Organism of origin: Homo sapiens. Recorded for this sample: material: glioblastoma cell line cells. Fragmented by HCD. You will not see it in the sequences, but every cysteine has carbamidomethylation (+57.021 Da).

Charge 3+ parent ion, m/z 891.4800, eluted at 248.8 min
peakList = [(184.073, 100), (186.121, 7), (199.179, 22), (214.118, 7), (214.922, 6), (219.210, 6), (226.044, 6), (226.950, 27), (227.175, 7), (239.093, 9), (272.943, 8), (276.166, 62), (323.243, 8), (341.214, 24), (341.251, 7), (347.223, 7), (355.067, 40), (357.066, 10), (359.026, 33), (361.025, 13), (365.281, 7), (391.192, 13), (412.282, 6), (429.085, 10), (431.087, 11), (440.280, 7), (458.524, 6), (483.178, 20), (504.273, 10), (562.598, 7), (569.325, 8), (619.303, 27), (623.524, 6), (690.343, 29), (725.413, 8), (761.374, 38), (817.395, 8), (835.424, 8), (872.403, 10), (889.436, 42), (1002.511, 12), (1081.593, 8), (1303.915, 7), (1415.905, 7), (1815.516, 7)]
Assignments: 276.166 (y2) | 889.436 (y8) | 761.374 (y7) | 690.343 (y6) | 619.303 (y5) | 341.214 (b3) | 199.179 (a2) | 391.192 (y3) | 1002.511 (y9) | 504.273 (y4) | 872.403 (y8-NH3) | 569.325 (b5) | 725.413 (b7) | 1081.593 (b11) | 227.175 (b2) | 186.121 (int NV-CO) | 214.118 (int NV) | 440.280 (b4)
Hits: {"LINVEGVGVAELLFNTIQAADIDTR as its M+1 isotope": "probable, 90%"}
Modified residues: none
Formula: C118H195N31O39
Monoisotopic mass: 2670.4228 Da
Matched intensity: 47%
Backbone bonds with an ion: 14 of 24
Protein's organism: Homo sapiens
Measured neutral mass: 2671.418 Da (M+1 peak)
Residues the ladder does not order: G6-V7, G8-E11, L12-T16, T24-R25